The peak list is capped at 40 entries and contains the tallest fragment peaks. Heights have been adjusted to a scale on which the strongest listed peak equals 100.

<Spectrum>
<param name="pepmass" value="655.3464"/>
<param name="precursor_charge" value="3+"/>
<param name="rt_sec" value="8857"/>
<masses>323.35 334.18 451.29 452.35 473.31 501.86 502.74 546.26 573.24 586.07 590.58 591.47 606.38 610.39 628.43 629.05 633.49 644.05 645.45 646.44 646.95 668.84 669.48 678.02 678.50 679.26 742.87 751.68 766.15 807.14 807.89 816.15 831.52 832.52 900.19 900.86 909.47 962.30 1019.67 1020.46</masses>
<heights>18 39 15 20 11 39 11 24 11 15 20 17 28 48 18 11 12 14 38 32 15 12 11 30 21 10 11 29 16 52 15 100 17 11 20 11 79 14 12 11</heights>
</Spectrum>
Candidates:
1. (+304.21)-QIVWNGPVGVFEWE | 0.99
Calculated mass: 1963.0164 Da
Intensity explained: 57%
Backbone bonds with an ion: 9 of 13
Observed mass: 1963.017 Da
Termini: one end was not made by the enzyme
Fragment matches: 334.18 = y(2); 610.39 = y(4); 962.30 = y(8); 1019.67 = y(9); 546.26 = b(2); 645.45 = b(3); 831.52 = b(4); 678.02 = b(10)++; 751.68 = b(11)++; 816.15 = b(12)++; 909.47 = b(13)++; 807.14 = b(12)-H2O++; 900.19 = b(13)-H2O++; 628.43 = b(9)++ or b(3)-NH3; 832.52 = b(4) isotope

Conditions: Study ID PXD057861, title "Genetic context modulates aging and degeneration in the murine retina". Sample from Mus musculus. Sample conditions: material: retina; mixed conditions: nine mouse strains at 4, 12 and 18 months, both sexes, plus pooled carrier channel. Proteolytic enzyme: trypsin. Acquisition: CID on Orbitrap Eclipse. Fragment m/z values are accurate only to about 0.5.